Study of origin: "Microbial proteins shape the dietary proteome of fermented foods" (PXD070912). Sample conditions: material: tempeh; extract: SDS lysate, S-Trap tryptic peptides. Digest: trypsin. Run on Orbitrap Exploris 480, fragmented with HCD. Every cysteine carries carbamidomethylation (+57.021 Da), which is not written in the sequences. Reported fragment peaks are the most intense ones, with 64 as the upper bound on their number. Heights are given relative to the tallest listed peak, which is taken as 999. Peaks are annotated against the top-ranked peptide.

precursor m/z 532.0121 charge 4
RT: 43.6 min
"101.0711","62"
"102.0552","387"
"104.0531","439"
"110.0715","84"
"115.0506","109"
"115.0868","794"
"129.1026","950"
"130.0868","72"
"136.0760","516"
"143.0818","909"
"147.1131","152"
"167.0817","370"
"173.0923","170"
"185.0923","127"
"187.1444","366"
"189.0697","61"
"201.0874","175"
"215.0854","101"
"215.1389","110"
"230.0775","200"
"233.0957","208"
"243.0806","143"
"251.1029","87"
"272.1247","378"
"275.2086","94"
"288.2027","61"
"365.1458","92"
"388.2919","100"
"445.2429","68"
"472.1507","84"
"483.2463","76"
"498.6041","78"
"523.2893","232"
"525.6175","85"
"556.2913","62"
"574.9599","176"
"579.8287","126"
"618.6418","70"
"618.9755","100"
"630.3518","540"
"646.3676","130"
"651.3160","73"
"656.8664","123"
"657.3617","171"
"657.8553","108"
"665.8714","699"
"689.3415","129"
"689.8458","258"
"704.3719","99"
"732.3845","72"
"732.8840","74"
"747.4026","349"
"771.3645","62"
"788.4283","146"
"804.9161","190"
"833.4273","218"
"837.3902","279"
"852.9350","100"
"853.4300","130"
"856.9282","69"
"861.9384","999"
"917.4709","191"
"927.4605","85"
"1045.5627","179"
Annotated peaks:
147.1131 y1
275.2086 y2
388.2919 y3
788.4283 y7
917.4709 y8
1045.5627 y9
523.2893 y9++
579.8287 y10++
630.3518 y11++
665.8714 y12++
747.4026 y13++
498.6041 y13+++
804.9161 y14++
833.4273 y15++
861.9384 y16++
574.9599 y16+++
927.4605 y17++
618.6418 y17+++
143.0818 b2
272.1247 b3
129.1026 y1-H2O
130.0868 y1-NH3
656.8664 y12-H2O++
657.3617 y12-NH3++
852.9350 y16-H2O++
853.4300 y16-NH3++
115.0868 a2
115.0506 internal GG
173.0923 internal AT
187.1444 internal TI-CO
189.0697 internal MG
201.0874 internal AE
215.1389 internal TI
230.0775 internal ND
102.0552 immonium E
104.0531 immonium M
136.0760 immonium Y
618.9755 y17+++ isotope
Candidate: AAEMGGDYATIKEGNNDLKK
Confidence: 99%
Not ruled out: none in contention
Mods: none
Chemical formula: C89H145N25O33S
Precursor error: +1.7 ppm
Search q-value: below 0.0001
Stretches of unproven order: G14-D17